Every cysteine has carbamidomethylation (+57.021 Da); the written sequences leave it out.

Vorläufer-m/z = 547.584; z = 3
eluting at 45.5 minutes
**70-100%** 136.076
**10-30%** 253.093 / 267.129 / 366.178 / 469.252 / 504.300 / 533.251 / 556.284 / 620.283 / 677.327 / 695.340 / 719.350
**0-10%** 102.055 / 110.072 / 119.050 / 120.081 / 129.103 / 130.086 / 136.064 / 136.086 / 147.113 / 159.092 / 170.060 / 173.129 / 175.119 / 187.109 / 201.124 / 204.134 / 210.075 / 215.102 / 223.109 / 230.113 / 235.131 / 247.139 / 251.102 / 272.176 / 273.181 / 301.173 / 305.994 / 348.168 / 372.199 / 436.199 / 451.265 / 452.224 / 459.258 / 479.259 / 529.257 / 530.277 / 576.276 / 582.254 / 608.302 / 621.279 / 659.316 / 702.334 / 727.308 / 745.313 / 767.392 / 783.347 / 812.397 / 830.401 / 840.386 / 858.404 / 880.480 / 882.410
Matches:
1. HDIIESYYSPNM[+15.9949]R, probability 0.99
Modifications: oxidation on M12 | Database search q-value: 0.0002 | Protein: ATP/GTP-binding protein (CD630_32980, Q180E2) | Location: 325-337 | Species: Clostridioides difficile | Residues whose order the peaks leave open: H1-D2, N11-M12
Labelled peaks: {"102.055": "E immonium", "110.072": "H immonium", "136.076": "Y immonium", "175.119": "y1", "223.109": "int SY-CO", "235.131": "y4-CH4SO++", "251.102": "int SY", "253.093": "b2", "267.129": "y4++", "348.168": "b6++", "366.178": "b3", "372.199": "y3-CH4SO", "436.199": "y3", "451.265": "a4", "469.252": "y4-CH4SO", "479.259": "b4", "533.251": "y4", "556.284": "y5-CH4SO", "608.302": "b5", "620.283": "y5", "677.327": "b6-H2O", "695.340": "b6", "719.350": "y6-CH4SO", "783.347": "y6", "830.401": "a7", "840.386": "b7-H2O", "858.404": "b7", "882.410": "y7-CH4SO"}

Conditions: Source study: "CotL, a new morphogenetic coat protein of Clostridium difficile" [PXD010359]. The sample was obtained from Clostridioides difficile 630. The study characterises CotL, a spore coat protein of Clostridioides difficile needed for assembly of the spore coat and exosporium. Shotgun proteomics of purified spores was used to identify spore proteins. Only one run, from strain 630 spores, is deposited here. The sample: strain: 630; material: spores; extract: total spore proteins, urea 8 M. Digestion protease: trypsin. Fragmentation was carried out by HCD, with Q Exactive HF as the instrument.